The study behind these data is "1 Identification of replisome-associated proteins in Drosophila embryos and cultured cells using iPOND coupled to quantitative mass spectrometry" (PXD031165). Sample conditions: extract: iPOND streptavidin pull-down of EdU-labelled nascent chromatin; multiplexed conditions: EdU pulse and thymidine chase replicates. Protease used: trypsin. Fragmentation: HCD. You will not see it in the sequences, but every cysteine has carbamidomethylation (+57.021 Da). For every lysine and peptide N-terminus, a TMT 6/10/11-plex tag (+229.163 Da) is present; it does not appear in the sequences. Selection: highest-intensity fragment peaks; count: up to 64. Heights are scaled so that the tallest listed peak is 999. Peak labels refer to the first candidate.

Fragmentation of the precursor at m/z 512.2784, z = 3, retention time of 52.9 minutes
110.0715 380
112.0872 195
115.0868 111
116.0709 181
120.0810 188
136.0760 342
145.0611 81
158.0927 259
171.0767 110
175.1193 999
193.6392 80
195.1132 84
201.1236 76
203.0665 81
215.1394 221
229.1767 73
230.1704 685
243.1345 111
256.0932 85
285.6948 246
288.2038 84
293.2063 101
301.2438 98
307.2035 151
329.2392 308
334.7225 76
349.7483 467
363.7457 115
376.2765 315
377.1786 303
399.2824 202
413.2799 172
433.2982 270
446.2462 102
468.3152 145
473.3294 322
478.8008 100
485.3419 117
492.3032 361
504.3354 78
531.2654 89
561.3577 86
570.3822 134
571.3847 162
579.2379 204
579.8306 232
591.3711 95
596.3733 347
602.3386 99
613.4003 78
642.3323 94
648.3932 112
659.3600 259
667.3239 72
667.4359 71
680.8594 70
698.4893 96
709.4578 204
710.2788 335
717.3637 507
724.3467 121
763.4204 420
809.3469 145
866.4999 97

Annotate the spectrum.
175.1193 -> y(1) | 377.1786 -> y(3) | 579.2379 -> y(5) | 710.2788 -> y(6) | 809.3469 -> y(7) | 193.6392 -> b(1) 2+ | 485.3419 -> b(2) | 613.4003 -> b(3) | 307.2035 -> b(3) 2+ | 363.7457 -> b(4) 2+ | 413.2799 -> b(5) 2+ | 478.8008 -> b(6) 2+ | 579.8306 -> b(8) 2+ | 680.8594 -> b(10) 2+ | 158.0927 -> y(1)-NH3 | 468.3152 -> b(2)-NH3 | 596.3733 -> b(3)-NH3 | 709.4578 -> b(4)-NH3 | 112.0872 -> immonium R-NH3 | 230.1704 -> cleaved tag

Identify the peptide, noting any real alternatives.
RVQLVMSDSDR
ID confidence: near certain

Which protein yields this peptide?
Mitochondrial import inner membrane translocase subunit TIM44 (CG11779-RA, H5V8E8), residues 240 to 250 (shared; other genes: 3).

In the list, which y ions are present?
y1, y3, y5, y6 and y7.